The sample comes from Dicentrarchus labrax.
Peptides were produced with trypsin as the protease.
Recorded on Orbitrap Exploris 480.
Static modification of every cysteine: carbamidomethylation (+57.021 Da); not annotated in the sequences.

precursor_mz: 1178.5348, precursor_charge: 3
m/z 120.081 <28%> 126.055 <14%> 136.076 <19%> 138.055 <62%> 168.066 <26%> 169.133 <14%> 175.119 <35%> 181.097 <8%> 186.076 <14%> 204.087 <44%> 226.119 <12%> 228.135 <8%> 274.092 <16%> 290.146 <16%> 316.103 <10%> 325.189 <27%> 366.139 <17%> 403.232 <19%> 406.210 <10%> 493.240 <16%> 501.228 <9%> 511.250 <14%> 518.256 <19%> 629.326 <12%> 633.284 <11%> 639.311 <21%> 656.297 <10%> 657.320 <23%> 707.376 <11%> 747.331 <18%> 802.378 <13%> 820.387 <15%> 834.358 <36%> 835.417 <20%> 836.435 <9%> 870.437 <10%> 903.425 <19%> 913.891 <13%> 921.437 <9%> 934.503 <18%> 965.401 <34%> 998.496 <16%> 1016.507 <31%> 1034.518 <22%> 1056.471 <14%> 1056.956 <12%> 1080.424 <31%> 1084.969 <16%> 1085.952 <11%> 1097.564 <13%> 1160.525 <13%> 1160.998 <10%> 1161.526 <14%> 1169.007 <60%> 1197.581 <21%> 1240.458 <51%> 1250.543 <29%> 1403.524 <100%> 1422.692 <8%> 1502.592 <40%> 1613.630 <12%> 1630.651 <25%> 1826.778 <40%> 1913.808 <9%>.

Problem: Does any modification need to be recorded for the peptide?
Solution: No, there is none to report.

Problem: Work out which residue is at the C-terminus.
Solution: Arginine, symbol R.

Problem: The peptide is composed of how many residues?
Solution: Residues: 33.

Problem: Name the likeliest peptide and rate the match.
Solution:
1. AGSGLDGVYTIYPAGPTSPVQVYCDMSNDDIDR | 99%

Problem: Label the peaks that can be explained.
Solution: 136.076 is imm. Y, 175.119 is y1, 226.119 is int(PAG), 228.135 is int(VQ), 290.146 is y2, 325.189 is int(PVQ), 403.232 is y3, 501.228 is b6, 511.250 is int(PAGPTS), 518.256 is y4, 629.326 is a8, 633.284 is y5, 639.311 is b8-18, 657.320 is b8, 747.331 is y6, 802.378 is b9-18, 820.387 is b9, 834.358 is y7, 903.425 is b10-18, 913.891 is y15^2, 921.437 is b10, 965.401 is y8, 1016.507 is b11-18, 1034.518 is b11, 1080.424 is y9, 1084.969 is y19^2, 1169.007 is y21^2, 1197.581 is b12, 1240.458 is y10, 1250.543 is y22^2, 1403.524 is y11, 1422.692 is b15, 1502.592 is y12, 1613.630 is y13-17, 1630.651 is y13, 1826.778 is y15, 1913.808 is y16